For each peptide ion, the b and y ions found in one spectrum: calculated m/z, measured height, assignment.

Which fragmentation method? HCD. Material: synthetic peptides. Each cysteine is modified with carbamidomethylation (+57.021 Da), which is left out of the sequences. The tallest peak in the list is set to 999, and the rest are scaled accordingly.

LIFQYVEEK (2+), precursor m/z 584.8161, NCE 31
147.113[31] "y1"
227.175[290] "b2"
374.244[15] "b3"
405.198[129] "y3"
471.732[56] "y7^2"
504.266[141] "y4"
665.366[4] "b5"
667.330[417] "y5"
795.388[185] "y6"
942.457[999] "y7"
1055.541[85] "y8"

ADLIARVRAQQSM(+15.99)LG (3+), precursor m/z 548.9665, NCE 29
187.071[59] "b2"
189.123[188] "y2"
300.155[30] "b3"
336.159[9] "y3"
413.239[10] "b4"
448.277[8] "b8^2"
547.825[40] "b10^2"
611.854[171] "b11^2"
616.830[14] "y11^2"
655.370[267] "b12^2"
673.372[59] "y12^2"
728.888[999] "b13^2"
785.430[22] "b14^2"
787.428[16] "y14^2"

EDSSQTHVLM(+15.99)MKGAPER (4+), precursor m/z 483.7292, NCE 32
175.119[304] "y1"
329.188[60] "y6^2"
394.708[29] "y7^2"
401.214[216] "y3"
428.890[205] "y11^3"
462.572[190] "y12^3"
468.225[107] "y8^2"
472.251[123] "y4"
505.259[106] "y13^3"
511.234[19] "b14^3"
524.768[296] "y9^2"
529.273[999] "y5"
534.269[492] "y14^3"
563.280[334] "y15^3"
574.302[302] "y10^2"
601.622[36] "y16^3"
642.831[323] "y11^2"
657.368[145] "y6"
693.355[263] "y12^2"
757.384[23] "y13^2"
788.408[84] "y7"
935.444[38] "y8"
1048.528[60] "y9"

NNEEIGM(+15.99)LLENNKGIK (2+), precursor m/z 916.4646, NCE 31
147.113[158] "y1"
229.093[462] "b2"
260.197[38] "y2"
317.218[256] "y3"
358.136[504] "b3"
445.313[76] "y4"
487.178[860] "b4"
559.356[107] "y5"
600.262[214] "b5"
616.837[76] "y11^2"
657.284[75] "b6"
673.399[316] "y6"
737.900[160] "y13^2"
802.422[633] "y14^2"
802.442[633] "y7"
804.319[38] "b7"
859.443[113] "y15^2"
915.526[372] "y8"
917.403[95] "b8"
1028.610[407] "y9"
1175.645[131] "y10"
1232.667[999] "y11"
1345.751[352] "y12"
1474.793[138] "y13"

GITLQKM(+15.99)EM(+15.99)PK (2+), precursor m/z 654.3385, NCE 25
147.113[20] "y1"
171.113[164] "b2"
244.166[574] "y2"
272.160[400] "b3"
385.245[116] "b4"
391.201[138] "y3"
462.220[71] "y7^2"
513.303[97] "b5"
518.762[235] "y8^2"
520.244[67] "y4"
532.759[18] "b9^2"
569.286[999] "y9^2"
625.828[37] "y10^2"
641.398[33] "b6"
667.279[227] "y5"
788.433[53] "b7"
795.374[416] "y6"
917.476[113] "b8"
923.432[332] "y7"
1036.517[158] "y8"
1064.511[343] "b9"
1137.564[113] "y9"

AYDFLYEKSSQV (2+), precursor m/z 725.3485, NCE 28
118.086[38] "y1"
235.108[514] "b2"
246.145[61] "y2"
333.177[24] "y3"
350.135[999] "b3"
477.251[8] "y8^2"
497.203[177] "b4"
515.748[14] "b8^2"
548.304[293] "y5"
559.264[12] "b9^2"
610.287[135] "b5"
677.346[301] "y6"
773.350[34] "b6"
840.410[688] "y7"
902.393[18] "b7"
953.494[268] "y8"
1030.488[9] "b8"
1100.562[119] "y9"
1117.520[31] "b9"
1204.552[22] "b10"
1215.589[159] "y10"
1332.611[12] "b11"

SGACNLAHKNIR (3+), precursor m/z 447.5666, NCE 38
145.061[774] "b2"
175.119[439] "y1"
216.098[107] "b3"
288.203[124] "y2"
334.204[311] "y5^2"
369.722[211] "y6^2"
402.246[326] "y3"
426.264[111] "y7^2"
483.286[219] "y8^2"
530.341[615] "y4"
563.301[425] "y9^2"
598.819[87] "y10^2"
627.330[60] "y11^2"
667.400[999] "y5"
738.437[948] "y6"
851.521[284] "y7"
965.564[255] "y8"

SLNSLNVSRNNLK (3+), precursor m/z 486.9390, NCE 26
147.113[24] "y1"
201.123[96] "b2"
260.197[9] "y2"
315.166[21] "b3"
366.212[5] "y6^2"
374.240[1] "y3"
402.198[2] "b4"
415.746[6] "y7^2"
472.767[36] "y8^2"
488.283[4] "y4"
529.309[67] "y9^2"
543.289[1] "b10^2"
572.825[185] "y10^2"
629.847[999] "y11^2"
644.384[5] "y5"
686.389[29] "y12^2"
731.416[27] "y6"
830.484[15] "y7"
944.527[29] "y8"
1057.611[6] "y9"